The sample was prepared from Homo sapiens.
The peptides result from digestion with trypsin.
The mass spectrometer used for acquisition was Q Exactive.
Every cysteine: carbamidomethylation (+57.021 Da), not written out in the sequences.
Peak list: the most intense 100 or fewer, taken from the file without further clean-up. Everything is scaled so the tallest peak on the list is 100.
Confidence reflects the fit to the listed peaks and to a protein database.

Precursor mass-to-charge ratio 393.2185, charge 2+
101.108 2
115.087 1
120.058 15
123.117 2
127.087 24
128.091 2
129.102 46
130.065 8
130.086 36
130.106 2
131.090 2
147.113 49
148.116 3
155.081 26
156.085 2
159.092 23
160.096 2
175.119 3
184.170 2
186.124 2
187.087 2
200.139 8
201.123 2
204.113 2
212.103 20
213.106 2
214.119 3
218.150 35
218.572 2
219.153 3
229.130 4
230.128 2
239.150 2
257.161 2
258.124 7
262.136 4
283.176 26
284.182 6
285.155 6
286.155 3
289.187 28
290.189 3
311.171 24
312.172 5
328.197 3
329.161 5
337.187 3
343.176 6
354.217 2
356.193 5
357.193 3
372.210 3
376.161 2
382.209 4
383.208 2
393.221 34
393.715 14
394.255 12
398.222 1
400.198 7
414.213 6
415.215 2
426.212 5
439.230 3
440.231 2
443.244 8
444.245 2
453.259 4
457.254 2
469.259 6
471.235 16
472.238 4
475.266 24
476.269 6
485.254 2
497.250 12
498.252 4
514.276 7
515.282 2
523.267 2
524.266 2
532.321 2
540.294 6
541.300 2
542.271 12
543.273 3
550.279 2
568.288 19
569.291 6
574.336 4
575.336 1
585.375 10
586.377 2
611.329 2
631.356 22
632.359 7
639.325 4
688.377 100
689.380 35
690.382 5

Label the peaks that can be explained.
101.108  Imm-K
127.087  a2
128.091  a2 iso1
129.102  y1-H2O
130.086  y1-NH3
130.106  y1-H2O iso1
131.090  y1-NH3 iso1
147.113  y1
148.116  y1 iso1
155.081  b2
156.085  b2 iso1
159.092  Imm-W
160.096  Imm-W iso1
200.139  y2-H2O
201.123  y2-NH3
212.103  b3
213.106  b3 iso1
214.119  internal GGV
218.150  y2
219.153  y2 iso1
230.128  internal WA-CO
258.124  internal WA
283.176  a4
284.182  a4 iso1
286.155  internal VW
289.187  y3
290.189  y3 iso1
311.171  b4
312.172  b4 iso1
329.161  internal WAA
343.176  internal GVW
357.193  internal VWA
393.221  precursor(2+)
400.198  internal GGVW
414.213  internal GVWA
415.215  internal GVWA iso1
457.254  y4-H2O
469.259  a5
475.266  y4
476.269  y4 iso1
497.250  b5
498.252  b5 iso1
540.294  a6
541.300  a6 iso1
550.279  b6-H2O
568.288  b6
569.291  b6 iso1
574.336  y5
575.336  y5 iso1
611.329  a7
631.356  y6
632.359  y6 iso1
639.325  b7
688.377  y7
689.380  y7 iso1
690.382  y7 iso2

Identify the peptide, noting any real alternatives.
PGGVWAAK (prob. 0.99)

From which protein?
Serum amyloid A-4 protein (SAA4, P35542), residues 67 to 74.

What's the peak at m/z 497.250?
That's b5 at m/z 497.250, in other words the first 5 residues (PGGVW), charge 1+.

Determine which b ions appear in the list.
b2, b3, b4, b5, b6 and b7.